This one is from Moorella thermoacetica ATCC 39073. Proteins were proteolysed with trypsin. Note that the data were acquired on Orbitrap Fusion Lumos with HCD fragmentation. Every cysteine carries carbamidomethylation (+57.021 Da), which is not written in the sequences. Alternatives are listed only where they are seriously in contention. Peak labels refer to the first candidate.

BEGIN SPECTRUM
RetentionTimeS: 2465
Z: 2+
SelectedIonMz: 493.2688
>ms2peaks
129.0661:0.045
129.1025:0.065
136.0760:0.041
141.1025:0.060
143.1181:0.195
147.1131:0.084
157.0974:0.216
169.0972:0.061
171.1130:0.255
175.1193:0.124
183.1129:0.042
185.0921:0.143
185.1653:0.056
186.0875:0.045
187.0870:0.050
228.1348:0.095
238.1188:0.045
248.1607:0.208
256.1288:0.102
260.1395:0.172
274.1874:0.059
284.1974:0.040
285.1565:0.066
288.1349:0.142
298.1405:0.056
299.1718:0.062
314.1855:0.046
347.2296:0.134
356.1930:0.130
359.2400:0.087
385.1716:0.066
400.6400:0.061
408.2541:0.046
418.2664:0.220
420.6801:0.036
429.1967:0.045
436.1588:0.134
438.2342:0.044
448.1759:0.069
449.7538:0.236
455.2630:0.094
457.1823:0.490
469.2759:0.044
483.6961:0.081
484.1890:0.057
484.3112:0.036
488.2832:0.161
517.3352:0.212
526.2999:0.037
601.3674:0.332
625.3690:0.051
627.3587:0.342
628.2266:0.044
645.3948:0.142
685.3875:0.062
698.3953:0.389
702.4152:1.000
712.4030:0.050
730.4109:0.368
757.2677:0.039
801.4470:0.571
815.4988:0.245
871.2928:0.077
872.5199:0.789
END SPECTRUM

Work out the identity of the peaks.
175.1193 = y1, 359.2400 = y3, 488.2832 = y4, 601.3674 = y5, 730.4109 = y6, 801.4470 = y7, 449.7538 = y8(2+), 185.0921 = b2, 256.1288 = b3, 385.1716 = b4, 712.4030 = y6-18, 238.1188 = b3-18, 157.0974 = a2, 228.1348 = a3, 298.1405 = internal PAE

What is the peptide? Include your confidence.
SPAELEALR
Conf.: 99%
Likely interfering peptide: LGLGQVAVTK/2 at m/z 493.31, with 147.1131 = y1, 171.1130 = b2, 248.1607 = y2, 284.1974 = b3, 347.2296 = y3, 418.2664 = y4, 469.2759 = b5, 517.3352 = y5, 645.3948 = y6, 702.4152 = y7, 815.4988 = y8, 872.5199 = y9